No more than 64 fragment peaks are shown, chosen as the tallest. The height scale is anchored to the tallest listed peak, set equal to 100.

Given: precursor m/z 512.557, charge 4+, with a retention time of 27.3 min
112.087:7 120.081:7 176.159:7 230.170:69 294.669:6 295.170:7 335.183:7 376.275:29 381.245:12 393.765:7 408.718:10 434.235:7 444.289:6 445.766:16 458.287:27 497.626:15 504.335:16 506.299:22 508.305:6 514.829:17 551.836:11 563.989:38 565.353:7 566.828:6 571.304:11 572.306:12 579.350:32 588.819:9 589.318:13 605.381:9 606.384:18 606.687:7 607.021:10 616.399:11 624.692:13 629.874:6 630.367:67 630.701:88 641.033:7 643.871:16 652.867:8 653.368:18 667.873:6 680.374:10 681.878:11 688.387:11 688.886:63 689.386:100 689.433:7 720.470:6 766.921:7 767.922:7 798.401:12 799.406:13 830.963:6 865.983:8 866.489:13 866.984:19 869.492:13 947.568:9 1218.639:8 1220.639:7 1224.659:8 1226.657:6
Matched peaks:
mz,ion
376.275,y1 +K(+229.16)
381.245,y4++ +QTR
445.766,y5++ +E
566.828,y7++ +LE
393.765,b3++ +(+229.16)-AQK(+229.16)
458.287,b4++ +E
514.829,b5++ +L
579.350,b6++ +E
643.871,b7++ +E
616.399,y3-NH3
508.305,parent-NH3++++
112.087,immonium R-NH3
230.170,whole tag
Match: (+229.16)-AQK(+229.16)ELEEQTRK(+229.16)
ID confidence: 0.99
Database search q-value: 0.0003
Precursor neutral mass: 2046.199 Da
Order not shown by the fragments: A1-K3, Q8-R10

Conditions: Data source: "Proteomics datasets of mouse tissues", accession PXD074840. Sample organism: Mus musculus. Sample conditions: strain: C57BL/6N; sex: male and female mixed in TMT set. Enzymatic digestion was performed using trypsin. MS2 spectra: HCD, acquired on Orbitrap Exploris 240.